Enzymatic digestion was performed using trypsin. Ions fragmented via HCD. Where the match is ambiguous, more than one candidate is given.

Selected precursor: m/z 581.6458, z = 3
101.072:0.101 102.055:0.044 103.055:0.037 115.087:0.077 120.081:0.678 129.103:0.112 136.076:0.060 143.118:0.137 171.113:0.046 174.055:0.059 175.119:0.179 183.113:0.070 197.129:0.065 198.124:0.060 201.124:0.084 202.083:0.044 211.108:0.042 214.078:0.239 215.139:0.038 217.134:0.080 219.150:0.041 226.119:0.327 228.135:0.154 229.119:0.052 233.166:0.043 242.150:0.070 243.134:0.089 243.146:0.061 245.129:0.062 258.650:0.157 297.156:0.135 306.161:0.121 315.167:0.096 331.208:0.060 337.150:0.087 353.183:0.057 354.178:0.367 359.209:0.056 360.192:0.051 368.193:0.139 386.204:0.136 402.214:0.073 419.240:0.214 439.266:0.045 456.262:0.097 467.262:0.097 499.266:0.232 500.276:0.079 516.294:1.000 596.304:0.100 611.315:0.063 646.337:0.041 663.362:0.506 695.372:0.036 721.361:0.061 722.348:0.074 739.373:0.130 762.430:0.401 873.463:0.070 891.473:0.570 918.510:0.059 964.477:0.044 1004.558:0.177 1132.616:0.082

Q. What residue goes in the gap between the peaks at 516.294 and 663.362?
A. A difference of 147.068 is observed; it matches phenylalanine (F), residue mass 147.068.

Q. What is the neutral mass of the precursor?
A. 1741.916 Da, which is the difference m/z − 1.00728 multiplied by 3.

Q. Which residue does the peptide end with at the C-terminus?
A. R = arginine.

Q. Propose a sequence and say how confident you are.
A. INSAPQQIEVFPPFR (0.99)

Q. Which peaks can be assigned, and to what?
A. 101.07 imm. Q, 102.06 imm. E, 120.08 imm. F, 175.12 y1, 198.12 int PQ-CO, 201.12 int EV-CO, 202.08 int NS, 211.11 b2-NH3, 215.14 int IE-CO, 217.13 int FP-CO, 226.12 int PQ, 228.14 b2, 229.12 int EV, 242.15 int QI, 243.13 int IE, 245.13 int FP, 258.65 y4 2+, 297.16 b3-H2O, 315.17 b3, 354.18 int PQQ, 368.19 b4-H2O, 386.20 b4, 402.21 y3-NH3, 419.24 y3, 467.26 int PQQI, 499.27 y4-NH3, 516.29 y4, 596.30 int PQQIE, 611.32 b6, 646.34 y5-NH3, 663.36 y5, 695.37 int PQQIEV, 721.36 b7-H2O, 722.35 b7-NH3, 739.37 b7, 762.43 y6, 873.46 y7-H2O, 891.47 y7, 964.48 b9-NH3, 1004.56 y8, 1132.62 y9

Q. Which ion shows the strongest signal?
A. What appears at m/z 516.294 is y4, namely the last 4 residues (PPFR), charge 1+.

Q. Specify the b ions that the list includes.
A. b2, b3, b4, b6 and b7.